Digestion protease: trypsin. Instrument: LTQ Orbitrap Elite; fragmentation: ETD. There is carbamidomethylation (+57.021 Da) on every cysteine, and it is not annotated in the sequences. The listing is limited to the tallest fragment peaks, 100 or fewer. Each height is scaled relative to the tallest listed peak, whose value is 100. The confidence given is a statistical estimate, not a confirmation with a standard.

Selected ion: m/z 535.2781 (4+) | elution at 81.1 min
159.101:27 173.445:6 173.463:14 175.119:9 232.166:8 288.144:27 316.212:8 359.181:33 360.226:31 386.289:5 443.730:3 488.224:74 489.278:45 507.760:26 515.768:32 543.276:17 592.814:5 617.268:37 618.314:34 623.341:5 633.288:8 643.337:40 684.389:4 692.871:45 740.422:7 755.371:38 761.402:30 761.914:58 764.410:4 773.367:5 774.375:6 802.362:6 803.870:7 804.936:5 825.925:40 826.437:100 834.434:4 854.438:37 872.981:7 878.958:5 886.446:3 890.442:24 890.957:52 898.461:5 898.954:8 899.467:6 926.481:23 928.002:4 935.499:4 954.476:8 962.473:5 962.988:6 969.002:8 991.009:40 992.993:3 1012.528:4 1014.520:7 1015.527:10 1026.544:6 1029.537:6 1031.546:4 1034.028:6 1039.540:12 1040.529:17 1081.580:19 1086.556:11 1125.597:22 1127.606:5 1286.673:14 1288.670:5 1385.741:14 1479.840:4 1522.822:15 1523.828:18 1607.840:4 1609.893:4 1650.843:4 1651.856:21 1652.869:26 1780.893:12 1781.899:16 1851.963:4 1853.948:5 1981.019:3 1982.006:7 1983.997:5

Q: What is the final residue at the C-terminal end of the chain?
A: Arginine, i.e. R.

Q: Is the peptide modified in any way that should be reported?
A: No, there is none to report.

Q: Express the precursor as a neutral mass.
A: Computed: 2137.083 Da. Method: (m/z − 1.00728) × 4.

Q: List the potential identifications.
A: TLQEEHVTVAQLREEAER
Estimated probability: 99%

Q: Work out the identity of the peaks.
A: z1 at 159.101 | y1 at 175.119 | c2 at 232.166 | z2 at 288.144 | z3 at 359.181 | c3 at 360.226 | z7(2+) at 443.730 | z4 at 488.224 | z8(2+) at 507.760 | z9(2+) at 543.276 | z10(2+) at 592.814 | z5 at 617.268 | c5 at 618.314 | y5 at 633.288 | z11(2+) at 643.337 | z12(2+) at 692.871 | c6 at 755.371 | z13(2+) at 761.402 | c13(2+) at 761.914 | z6 at 773.367 | z6+H at 774.375 | z14(2+) at 825.925 | c14(2+) at 826.437 | c7 at 854.438 | z7 at 886.446 | z15(2+) at 890.442 | c15(2+) at 890.957 | c16(2+) at 926.481 | z16(2+) at 954.476 | c17(2+) at 991.009 | z8 at 1014.520 | z9+H at 1086.556 | c10 at 1125.597 | z11+H at 1286.673 | z12+H at 1385.741 | c13 at 1522.822 | c13 isotope at 1523.828 | z14 at 1650.843 | c14 at 1651.856 | c14 isotope at 1652.869 | z15+H at 1780.893 | z15+H isotope at 1781.899 | c16 at 1851.963 | c17 at 1981.019 | c17 isotope at 1982.006

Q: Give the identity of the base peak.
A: The peak at m/z 826.437 comes from c14(2+), that is, the first 14 residues (TLQEEHVTVAQLRE), charge 2+.

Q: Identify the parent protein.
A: Plectin (Plec, Q9QXS1), residues 1740 to 1757.